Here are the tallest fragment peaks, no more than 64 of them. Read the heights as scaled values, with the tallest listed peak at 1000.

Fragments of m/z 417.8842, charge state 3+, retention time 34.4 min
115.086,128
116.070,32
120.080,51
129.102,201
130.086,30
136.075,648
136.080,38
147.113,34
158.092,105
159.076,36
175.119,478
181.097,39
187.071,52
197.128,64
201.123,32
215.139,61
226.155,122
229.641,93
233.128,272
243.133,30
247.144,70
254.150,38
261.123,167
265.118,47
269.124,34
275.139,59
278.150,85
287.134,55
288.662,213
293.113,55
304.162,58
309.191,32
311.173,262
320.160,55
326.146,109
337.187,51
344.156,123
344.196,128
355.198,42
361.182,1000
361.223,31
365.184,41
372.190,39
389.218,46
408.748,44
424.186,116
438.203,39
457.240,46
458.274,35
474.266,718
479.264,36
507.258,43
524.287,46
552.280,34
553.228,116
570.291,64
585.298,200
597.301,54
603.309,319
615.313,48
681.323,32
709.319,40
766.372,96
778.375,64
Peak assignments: y1 +R (175.119), y2 +E (304.162), y3 +G (361.182), y3^2+ (181.097), y4 +I (474.266), y5 +E (603.309), y6 +Y (766.372), b2 +PK (226.155), b6 (778.375), y1-NH3 (158.092), y2-NH3 (287.134), y3-NH3 (344.156), y4-NH3 (457.240), y5-H2O (585.298), internal-GE-CO (159.076), internal-GE (187.071), internal-EI-CO (215.139), internal-PY-CO (233.128), internal-EI (243.133), internal-PY (261.123), internal-YE-CO (265.118), internal-YE (293.113), internal-KPY (389.218), internal-PYY (424.186), internal-KPYY (552.280), internal-PYYE (553.228), imm Y (136.075)
Proposed sequence: PKPYYEIGER (prob. 0.98)
Mods: none | Calculated monoisotopic mass: 1250.6295 Da | Intensity explained: 67% | From protein: Membrane cofactor protein (CD46, P15529) | Position in protein: 50-59 | Taxon: Homo sapiens | Measured neutral mass: 1250.631 Da | Residues whose order the peaks leave open: P1-K2, P3-Y4

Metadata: In terms of species, the sample is from Homo sapiens. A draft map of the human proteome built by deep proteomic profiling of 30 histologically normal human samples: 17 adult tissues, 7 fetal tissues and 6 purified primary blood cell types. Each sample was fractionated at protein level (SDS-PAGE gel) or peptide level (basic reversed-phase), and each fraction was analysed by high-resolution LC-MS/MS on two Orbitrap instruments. Recorded for this sample: clinical group: histologically normal; time: adult; material: B cells; extract: basic reversed-phase peptide fractionation; method: basic reversed-phase fractionation, LTQ Orbitrap Elite; fraction: 22. Proteolysis was carried out with trypsin. Spectra were acquired by HCD fragmentation.